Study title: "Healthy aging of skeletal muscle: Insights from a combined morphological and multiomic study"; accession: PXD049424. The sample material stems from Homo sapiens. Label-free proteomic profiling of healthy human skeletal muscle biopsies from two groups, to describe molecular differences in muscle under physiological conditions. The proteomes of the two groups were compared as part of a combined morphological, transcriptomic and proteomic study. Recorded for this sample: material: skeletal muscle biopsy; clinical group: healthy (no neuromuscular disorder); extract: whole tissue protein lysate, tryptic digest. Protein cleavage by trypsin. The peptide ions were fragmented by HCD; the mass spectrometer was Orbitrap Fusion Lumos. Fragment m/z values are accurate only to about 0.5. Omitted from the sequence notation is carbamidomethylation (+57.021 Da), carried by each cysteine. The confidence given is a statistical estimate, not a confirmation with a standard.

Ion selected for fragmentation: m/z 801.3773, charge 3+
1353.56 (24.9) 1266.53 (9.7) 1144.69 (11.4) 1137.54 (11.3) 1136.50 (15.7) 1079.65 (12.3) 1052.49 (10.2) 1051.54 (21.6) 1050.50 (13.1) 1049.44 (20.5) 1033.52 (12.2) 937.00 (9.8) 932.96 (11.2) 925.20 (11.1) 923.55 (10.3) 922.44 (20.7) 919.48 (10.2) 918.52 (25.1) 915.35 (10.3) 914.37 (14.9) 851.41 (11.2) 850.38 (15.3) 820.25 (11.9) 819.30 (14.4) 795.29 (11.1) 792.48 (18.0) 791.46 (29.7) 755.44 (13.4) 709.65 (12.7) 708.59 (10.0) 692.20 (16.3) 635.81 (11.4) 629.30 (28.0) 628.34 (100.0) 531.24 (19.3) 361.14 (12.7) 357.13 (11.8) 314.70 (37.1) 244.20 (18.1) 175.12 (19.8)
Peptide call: KDLYANNVMSGGTT[+27.9949]MYPGIADR (fair, 80%) or KDLYANNVMSGGT[+27.9949]TMYPGIADR (speculative, 5%)
Positional isomers that this scan does not fully resolve.
Observed mass: 2401.110 Da
Marked peaks, assuming the first:
175.12: y1
244.20: b2
314.70: y6 2+
357.13: b3
361.14: y3
531.24: y5
628.34: y6
629.30: y6 isotope
791.46: y7
819.30: b7
918.52: b8
919.48: b8 isotope
922.44: y8
923.55: y8 isotope
932.96: y18-H2O 2+
1033.52: y9-H2O
1049.44: b9
1050.50: b9 isotope
1051.54: y9
1052.49: y9 isotope
1136.50: b10
1266.53: y12
1353.56: y13